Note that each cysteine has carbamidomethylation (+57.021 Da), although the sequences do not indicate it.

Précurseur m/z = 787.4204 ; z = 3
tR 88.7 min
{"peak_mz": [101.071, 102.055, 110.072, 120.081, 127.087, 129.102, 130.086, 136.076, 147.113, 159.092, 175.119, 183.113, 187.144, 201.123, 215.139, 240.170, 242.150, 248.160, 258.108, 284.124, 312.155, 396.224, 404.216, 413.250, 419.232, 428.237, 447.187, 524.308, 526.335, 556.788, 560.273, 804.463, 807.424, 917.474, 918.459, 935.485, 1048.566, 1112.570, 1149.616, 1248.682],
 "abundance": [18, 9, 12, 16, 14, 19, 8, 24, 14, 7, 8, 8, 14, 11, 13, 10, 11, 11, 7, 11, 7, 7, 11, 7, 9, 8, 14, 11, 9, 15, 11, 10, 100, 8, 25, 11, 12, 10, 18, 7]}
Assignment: [Carbamyl]-KLGALGGNTQEVTLQPGEYITK
ID confidence: 0.99
Precursor error: +0.4 ppm; Share of listed intensity explained: 85%; Precursor neutral mass: 2359.239 Da
Peak annotations:
| m/z | ion |
|---|---|
| 807.42 | y7 |
| 918.46 | y8-NH3 |
| 136.08 | immonium Y |
| 129.10 | y1-H2O |
| 101.07 | immonium Q |
| 1149.62 | y10 |
| 556.79 | b11 2+ |
| 147.11 | y1 |
| 447.19 | int(PGEY) |
| 187.14 | int(TL-CO) |
| 215.14 | int(TL) |
| 1048.57 | y9 |
| 201.12 | int(VT) |
| 248.16 | y2 |
| 242.15 | int(LQ) |
| 560.27 | int(PGEYI) |
| 404.22 | y7 2+ |
| 524.31 | y4 |
| 935.49 | y8 |
| 284.12 | int(PGE) |
| 1112.57 | b11 |
| 419.23 | b9-H2O 2+ |
| 102.06 | immonium E |
| 526.34 | b5 |
| 130.09 | y1-NH3 |
| 428.24 | b9 2+ |
| 917.47 | y8-H2O |
| 183.11 | int(VT-H2O) |
| 396.22 | b4-NH3 |
| 258.11 | int(QE) |
| 413.25 | b4 |
| 1248.68 | y11 |

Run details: organism=Homo sapiens. Ion dissociation was performed by HCD.